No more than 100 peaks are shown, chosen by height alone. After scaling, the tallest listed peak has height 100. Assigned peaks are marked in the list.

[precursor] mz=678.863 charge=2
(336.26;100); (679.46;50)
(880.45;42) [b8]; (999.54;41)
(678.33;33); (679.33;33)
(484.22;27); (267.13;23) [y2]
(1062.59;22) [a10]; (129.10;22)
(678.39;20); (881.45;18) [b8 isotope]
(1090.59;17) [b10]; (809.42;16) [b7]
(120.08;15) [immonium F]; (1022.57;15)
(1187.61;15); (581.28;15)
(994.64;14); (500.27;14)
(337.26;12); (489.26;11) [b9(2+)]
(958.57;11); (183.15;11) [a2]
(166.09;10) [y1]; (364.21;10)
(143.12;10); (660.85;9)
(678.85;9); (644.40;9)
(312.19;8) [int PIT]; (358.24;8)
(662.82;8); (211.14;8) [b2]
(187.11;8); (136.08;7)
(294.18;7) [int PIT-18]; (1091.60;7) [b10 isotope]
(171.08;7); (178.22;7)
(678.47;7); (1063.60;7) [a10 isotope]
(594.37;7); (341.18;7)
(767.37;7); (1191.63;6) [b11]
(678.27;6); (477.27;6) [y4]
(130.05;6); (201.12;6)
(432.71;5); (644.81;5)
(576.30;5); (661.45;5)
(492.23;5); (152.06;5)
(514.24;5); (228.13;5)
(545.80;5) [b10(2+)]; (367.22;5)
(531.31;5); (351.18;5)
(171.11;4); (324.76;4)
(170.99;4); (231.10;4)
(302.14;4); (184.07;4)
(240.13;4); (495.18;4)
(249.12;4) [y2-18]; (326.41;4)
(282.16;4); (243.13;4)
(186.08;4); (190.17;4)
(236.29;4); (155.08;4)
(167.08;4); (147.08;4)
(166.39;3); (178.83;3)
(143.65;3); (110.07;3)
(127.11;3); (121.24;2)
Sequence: LPREPSEAPITF (prob. 0.95)
Modifications: none
Matched intensity: 26%
From protein: Protein ecdysoneless homolog (ECD, O95905)
Species: Homo sapiens

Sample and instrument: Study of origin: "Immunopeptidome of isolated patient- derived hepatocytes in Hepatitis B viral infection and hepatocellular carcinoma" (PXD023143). Species of origin: Homo sapiens. HLA-I immunoprecipitation from isolated hepatocytes; peptides eluted with 0.15% TFA, 10 kDa filtered, C18/HLB desalted; nanoLC (50 cm C18, 2 h gradient) on Orbitrap Fusion Lumos, positive mode, DDA with HCD fragmentation. The sample: extract: HLA-I bound peptides (immunoprecipitation). The peptides were analyzed without enzymatic digestion. The spectra come from Orbitrap Fusion Lumos, and fragmentation was by HCD.